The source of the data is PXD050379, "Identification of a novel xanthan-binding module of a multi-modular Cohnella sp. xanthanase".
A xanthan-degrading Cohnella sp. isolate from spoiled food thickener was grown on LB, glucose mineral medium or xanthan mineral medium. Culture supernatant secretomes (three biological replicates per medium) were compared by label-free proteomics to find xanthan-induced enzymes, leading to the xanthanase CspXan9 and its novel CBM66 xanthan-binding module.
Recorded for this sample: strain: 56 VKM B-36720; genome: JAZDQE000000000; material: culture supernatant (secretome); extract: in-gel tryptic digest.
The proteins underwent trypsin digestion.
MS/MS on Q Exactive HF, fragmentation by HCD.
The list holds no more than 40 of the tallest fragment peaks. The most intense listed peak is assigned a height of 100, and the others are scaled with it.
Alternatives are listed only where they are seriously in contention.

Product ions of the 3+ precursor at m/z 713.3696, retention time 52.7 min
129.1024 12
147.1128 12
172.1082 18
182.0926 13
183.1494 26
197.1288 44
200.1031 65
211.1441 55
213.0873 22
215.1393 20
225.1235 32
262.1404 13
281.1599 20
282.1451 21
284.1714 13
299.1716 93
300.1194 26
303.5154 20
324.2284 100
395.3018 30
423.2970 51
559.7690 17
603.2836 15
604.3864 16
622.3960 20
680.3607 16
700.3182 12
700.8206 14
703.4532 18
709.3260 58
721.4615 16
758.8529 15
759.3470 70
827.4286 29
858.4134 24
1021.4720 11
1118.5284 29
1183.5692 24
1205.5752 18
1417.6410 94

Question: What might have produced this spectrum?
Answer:
1. QAVPLLVPDSPYVGTGMEHK (secure, 99%)

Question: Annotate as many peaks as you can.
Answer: {"y1-H2O+": 129.1024, "y1+": 147.1128, "a2+": 172.1082, "b2-H2O+": 182.0926, "int PL-CO": 183.1494, "int VP": 197.1288, "b2+": 200.1031, "int PL": 211.1441, "int PD": 213.0873, "b3-H2O+": 281.1599, "b3-NH3+": 282.1451, "y2+": 284.1714, "b3+": 299.1716, "int PDS": 300.1194, "int PLL": 324.2284, "int VPLL": 423.2970, "y10++": 559.7690, "y11++": 603.2836, "b6-H2O+": 604.3864, "b6+": 622.3960, "y13-H2O++": 700.3182, "y13-H2O++ iso1": 700.8206, "b7-H2O+": 703.4532, "y13++": 709.3260, "b7+": 721.4615, "y14++": 758.8529, "y7+": 759.3470, "y8+": 858.4134, "y9+": 1021.4720, "y10+": 1118.5284, "y13+": 1417.6410}